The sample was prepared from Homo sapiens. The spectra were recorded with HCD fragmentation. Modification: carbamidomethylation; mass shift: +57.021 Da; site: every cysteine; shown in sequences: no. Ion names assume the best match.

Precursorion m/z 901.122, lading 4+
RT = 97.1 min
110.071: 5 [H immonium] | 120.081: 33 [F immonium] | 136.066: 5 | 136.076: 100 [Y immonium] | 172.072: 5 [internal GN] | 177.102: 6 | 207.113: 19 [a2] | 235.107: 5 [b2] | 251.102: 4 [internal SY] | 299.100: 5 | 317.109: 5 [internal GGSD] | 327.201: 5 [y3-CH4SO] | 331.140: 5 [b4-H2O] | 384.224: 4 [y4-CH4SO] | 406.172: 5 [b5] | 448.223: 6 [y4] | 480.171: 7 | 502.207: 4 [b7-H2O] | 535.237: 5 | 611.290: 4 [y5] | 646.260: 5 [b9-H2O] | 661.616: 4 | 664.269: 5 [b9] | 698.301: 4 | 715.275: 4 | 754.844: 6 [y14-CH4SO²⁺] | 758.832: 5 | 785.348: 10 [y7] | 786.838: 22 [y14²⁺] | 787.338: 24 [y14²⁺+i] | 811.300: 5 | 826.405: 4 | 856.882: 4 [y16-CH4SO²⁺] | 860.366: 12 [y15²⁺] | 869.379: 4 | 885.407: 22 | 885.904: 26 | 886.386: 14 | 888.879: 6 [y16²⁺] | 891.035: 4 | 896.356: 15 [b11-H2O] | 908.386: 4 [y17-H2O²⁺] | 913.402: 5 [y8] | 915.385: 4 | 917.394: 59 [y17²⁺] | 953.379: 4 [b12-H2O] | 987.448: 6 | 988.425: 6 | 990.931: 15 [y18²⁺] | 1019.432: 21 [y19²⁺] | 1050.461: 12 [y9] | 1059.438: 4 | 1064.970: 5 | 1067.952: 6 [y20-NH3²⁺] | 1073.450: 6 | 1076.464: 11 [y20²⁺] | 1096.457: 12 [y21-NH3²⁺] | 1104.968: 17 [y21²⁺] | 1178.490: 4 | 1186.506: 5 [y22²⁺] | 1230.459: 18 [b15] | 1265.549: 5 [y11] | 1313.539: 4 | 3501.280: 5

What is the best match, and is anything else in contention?
AYGGGGGGSSYGGSDYGNGFGGFGSYSQHQSSYGPM[+15.9949]K (0.99)